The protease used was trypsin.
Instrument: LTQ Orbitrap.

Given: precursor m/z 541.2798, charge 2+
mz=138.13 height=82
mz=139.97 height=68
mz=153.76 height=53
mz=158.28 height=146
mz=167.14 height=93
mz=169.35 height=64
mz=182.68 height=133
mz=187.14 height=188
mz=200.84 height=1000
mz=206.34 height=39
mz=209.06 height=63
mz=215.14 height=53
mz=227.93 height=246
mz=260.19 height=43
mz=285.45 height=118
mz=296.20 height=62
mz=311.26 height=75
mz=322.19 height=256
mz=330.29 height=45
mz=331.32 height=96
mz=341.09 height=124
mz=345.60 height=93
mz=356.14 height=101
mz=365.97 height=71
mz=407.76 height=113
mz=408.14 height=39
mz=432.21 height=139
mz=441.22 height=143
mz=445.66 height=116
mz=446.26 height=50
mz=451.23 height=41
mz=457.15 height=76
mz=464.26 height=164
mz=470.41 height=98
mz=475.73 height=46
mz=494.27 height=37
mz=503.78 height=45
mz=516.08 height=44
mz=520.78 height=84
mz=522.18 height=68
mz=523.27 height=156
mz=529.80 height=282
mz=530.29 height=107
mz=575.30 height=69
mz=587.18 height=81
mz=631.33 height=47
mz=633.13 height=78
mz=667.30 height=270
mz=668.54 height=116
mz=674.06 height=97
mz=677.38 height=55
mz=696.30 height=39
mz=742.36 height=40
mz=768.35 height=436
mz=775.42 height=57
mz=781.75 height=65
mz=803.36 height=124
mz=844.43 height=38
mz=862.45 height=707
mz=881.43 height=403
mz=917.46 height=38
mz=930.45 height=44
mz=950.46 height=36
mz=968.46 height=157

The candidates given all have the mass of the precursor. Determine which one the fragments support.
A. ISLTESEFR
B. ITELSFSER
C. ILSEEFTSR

Chosen: A (ISLTESEFR).

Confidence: 99%
Annotated peaks:
mz,ion
296.20,b3-H2O
322.19,y2
432.21,y7-H2O(2+)
441.22,y7(2+)
451.23,y3
475.73,y8-H2O(2+)
631.33,b6
667.30,y5
742.36,b7-H2O
768.35,y6
881.43,y7
950.46,y8-H2O
968.46,y8